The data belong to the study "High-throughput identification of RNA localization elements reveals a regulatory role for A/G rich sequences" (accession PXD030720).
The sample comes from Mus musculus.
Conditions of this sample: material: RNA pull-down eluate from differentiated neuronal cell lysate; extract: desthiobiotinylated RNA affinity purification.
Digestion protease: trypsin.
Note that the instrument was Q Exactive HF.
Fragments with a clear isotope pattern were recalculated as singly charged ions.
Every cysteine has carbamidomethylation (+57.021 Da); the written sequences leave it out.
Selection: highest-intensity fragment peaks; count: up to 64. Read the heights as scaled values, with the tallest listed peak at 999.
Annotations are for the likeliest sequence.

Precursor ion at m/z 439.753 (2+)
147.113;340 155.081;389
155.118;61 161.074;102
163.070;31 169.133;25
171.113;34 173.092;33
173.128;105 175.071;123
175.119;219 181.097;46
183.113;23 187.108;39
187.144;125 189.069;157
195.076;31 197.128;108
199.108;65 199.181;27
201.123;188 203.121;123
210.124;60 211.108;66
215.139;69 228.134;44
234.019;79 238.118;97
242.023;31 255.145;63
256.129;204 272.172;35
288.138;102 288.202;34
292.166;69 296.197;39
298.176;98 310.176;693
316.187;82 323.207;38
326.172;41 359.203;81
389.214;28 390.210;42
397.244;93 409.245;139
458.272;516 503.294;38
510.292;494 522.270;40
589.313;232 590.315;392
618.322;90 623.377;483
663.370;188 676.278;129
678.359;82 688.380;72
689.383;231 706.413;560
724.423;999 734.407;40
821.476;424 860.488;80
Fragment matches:
  147.113 y1
  155.081 b2
  171.113 int PT-CO
  173.128 int TV-CO
  181.097 int PT-H2O
  183.113 int TV-H2O
  187.144 int TL-CO
  197.128 int TL-H2O
  199.108 int PT
  201.123 int TV
  215.139 int TL
  228.134 a3
  238.118 b3-H2O
  256.129 b3
  292.166 y2-H2O
  298.176 int TLT-H2O
  310.176 y2
  316.187 int TLT
  409.245 y3
  510.292 y4
  623.377 y5
  706.413 y6-H2O
  724.423 y6
  821.476 y7
Leading candidate: GPTLTVYK (confidence 0.99)
Modified residues: none; Elemental formula: C41H67N9O12; Monoisotopic mass: 877.4909 Da; Explained intensity: 60%; From protein: Cullin-1 (Cul1, Q9WTX6); Organism: Mus musculus